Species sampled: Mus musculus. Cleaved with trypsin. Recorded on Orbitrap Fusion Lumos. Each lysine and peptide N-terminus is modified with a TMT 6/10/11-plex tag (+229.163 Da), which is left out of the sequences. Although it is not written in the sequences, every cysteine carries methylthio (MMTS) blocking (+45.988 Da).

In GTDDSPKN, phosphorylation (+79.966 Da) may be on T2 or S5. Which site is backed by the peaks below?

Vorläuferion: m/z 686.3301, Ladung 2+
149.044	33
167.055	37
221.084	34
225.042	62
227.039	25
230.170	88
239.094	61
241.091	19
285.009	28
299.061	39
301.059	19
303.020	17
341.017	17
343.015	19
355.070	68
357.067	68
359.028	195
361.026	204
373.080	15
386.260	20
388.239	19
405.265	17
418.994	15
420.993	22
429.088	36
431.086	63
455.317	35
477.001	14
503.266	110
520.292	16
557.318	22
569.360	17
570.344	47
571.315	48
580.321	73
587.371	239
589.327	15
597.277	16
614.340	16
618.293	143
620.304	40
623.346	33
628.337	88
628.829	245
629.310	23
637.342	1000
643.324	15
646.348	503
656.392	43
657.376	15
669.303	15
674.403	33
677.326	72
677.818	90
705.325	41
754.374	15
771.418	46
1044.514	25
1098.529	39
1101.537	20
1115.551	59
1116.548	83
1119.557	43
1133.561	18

Take b2 at 388.239, b3 at 503.266 and b4 at 618.293: this evidence fits S5 and not T2. S5 carries the modification: GTDDS[Phospho]PKN.

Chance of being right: 99%
Ion assignments:
y3: 587.371
y4: 754.374
b2: 388.239
b3: 503.266
b4: 618.293
b7^2: 620.304
y3-H2O: 569.360
y3-NH3: 570.344
y4-H3PO4: 656.392
y5-H3PO4: 771.418
b7-H3PO4^2: 571.315
p-H3PO4^2: 637.342
p-H2O^2: 677.326
p-NH3^2: 677.818
int PK: 455.317
intact tag: 230.170